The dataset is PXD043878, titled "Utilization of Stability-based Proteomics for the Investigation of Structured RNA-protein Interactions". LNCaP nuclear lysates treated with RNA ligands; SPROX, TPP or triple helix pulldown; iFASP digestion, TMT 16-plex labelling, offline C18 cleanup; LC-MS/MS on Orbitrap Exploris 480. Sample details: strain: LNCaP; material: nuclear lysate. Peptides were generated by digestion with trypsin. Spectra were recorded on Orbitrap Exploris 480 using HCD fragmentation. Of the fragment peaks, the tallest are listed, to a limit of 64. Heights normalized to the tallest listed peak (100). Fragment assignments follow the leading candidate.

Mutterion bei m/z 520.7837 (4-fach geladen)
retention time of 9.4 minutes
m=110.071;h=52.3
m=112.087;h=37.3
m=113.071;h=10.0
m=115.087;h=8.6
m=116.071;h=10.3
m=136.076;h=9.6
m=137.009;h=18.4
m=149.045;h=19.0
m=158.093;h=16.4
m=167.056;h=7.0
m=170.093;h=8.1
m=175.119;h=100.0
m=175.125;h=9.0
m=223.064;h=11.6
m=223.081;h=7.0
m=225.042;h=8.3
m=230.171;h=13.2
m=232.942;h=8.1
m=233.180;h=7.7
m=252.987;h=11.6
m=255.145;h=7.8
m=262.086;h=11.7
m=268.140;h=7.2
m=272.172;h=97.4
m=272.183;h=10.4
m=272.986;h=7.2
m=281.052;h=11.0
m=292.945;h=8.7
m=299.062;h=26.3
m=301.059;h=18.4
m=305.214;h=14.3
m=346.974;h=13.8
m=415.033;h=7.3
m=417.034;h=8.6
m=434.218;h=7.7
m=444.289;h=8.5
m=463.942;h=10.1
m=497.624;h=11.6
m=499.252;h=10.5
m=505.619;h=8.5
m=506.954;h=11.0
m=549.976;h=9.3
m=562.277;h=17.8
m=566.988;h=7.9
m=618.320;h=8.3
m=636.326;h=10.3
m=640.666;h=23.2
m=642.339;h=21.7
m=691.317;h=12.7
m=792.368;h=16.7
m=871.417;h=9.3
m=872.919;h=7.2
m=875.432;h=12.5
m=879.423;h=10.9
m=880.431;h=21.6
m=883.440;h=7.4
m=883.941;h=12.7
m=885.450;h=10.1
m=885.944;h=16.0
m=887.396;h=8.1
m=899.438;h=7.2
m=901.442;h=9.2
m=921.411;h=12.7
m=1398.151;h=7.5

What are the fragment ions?
y1 +R at 175.119; y3 +MQ at 434.218; y4 +Q at 562.277; y5 +E at 691.317; y6 +T at 792.368; y7 +E at 921.411; b6^3 at 463.942; b7^3 +E at 506.954; y1-NH3 at 158.093; immonium H at 110.071; immonium R-NH3 at 112.087; cleaved tag at 305.214

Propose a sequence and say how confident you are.
(+304.21)-RHEK(+304.21)ETEQMQR - near certain

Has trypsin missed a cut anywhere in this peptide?
Yes, 2: after R1 and K4.

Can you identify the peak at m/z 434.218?
m/z 434.218 = y3; the last 3 residues (MQR), charge 1+.

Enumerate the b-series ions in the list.
b6 and b7.

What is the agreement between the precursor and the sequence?
Calc. m/z 520.7858, error -4.0 ppm.